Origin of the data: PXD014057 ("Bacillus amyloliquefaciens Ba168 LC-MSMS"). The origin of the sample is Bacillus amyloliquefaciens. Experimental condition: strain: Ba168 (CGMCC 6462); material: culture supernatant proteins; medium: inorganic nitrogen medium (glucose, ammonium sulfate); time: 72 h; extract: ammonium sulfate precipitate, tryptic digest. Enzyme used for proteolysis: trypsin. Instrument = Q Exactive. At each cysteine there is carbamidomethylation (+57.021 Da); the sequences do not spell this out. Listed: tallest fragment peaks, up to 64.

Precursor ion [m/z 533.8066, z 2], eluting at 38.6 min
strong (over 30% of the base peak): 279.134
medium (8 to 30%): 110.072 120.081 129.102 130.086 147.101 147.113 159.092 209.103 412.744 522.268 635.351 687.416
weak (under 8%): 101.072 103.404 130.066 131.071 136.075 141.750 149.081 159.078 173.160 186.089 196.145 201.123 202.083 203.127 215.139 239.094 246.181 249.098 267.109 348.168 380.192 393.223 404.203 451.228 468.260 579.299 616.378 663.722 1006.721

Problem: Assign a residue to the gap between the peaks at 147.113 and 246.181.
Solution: Gap of 99.068 observed, consistent with residue mass 99.068 for valine (V).

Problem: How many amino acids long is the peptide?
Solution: It contains 9 residues.

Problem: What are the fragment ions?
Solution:
147.113	y1+
246.181	y2+
616.378	y5+
687.416	y6+
412.744	y7++
380.192	b3+
451.228	b4+
522.268	b5+
635.351	b6+
129.102	y1-H2O+
130.086	y1-NH3+
468.260	y8-H2O++
215.139	a2+
393.223	int. HAAI
110.072	imm(H)
159.092	imm(W)

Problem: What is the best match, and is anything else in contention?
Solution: IEHAAIWVK
Confidence in the match: 0.99
Alternatives: none

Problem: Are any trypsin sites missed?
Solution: There are none.

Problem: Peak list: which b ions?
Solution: b3, b4, b5 and b6.